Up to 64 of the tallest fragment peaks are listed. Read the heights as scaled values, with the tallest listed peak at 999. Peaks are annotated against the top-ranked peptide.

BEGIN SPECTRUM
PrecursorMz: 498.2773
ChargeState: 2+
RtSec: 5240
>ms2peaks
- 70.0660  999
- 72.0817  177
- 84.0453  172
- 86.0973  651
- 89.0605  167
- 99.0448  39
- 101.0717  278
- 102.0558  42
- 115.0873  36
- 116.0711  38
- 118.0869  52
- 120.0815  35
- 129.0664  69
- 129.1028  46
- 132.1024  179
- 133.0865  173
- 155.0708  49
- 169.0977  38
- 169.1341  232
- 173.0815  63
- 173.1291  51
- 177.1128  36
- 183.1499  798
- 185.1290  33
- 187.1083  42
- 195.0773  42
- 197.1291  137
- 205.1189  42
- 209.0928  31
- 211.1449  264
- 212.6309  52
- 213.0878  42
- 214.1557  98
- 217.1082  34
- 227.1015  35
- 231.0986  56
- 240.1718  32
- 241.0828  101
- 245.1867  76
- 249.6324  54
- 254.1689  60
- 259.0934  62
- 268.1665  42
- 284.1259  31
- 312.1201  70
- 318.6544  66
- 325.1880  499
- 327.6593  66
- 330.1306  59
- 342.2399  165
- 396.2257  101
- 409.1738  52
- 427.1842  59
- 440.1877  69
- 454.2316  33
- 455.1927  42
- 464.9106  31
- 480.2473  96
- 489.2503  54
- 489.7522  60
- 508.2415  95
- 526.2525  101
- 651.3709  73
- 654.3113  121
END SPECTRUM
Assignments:
  132.1024 y1
  245.1867 y2
  342.2399 y3
  259.0934 b2
  330.1306 b3
  427.1842 b4
  526.2525 b5
  654.3113 b6
  241.0828 b2-H2O
  312.1201 b3-H2O
  409.1738 b4-H2O
  508.2415 b5-H2O
  102.0558 a1
  231.0986 a2
  169.0977 internal-AP
  169.1341 internal-PV-CO
  183.1499 internal-PI-CO
  197.1291 internal-PV
  211.1449 internal-PI
  268.1665 internal-APV
  325.1880 internal-PVQ
  396.2257 internal-APVQ
  70.0660 Imm-P
  72.0817 Imm-V
  84.0453 Imm-E-H2O
  86.0973 Imm-L/I
  101.0717 Imm-Q
Assignment: EEAPVQPIL
Probability correct: 0.99
Competing matches: none found
Calculated monoisotopic mass: 994.5335 Da
Share of listed intensity explained: 73%
Cleavages seen: 7 of 8
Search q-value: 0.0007
From protein: Histone-lysine N-methyltransferase NSD3 (NSD3, Q9BZ95)
Residues: 246-254
Organism: Homo sapiens
Measured neutral mass: 994.540 Da

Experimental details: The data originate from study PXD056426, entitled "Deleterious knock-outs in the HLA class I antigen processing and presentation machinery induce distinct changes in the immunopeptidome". In terms of species, the sample is from Homo sapiens. Conditions of this sample: strain: HAP1; material: cultured cells; extract: HLA class I immunopeptides (W6/32 immunoprecipitation). Note that the peptides were measured with no protease digestion. The measurements used Q Exactive HF as the mass spectrometer and HCD for fragmentation.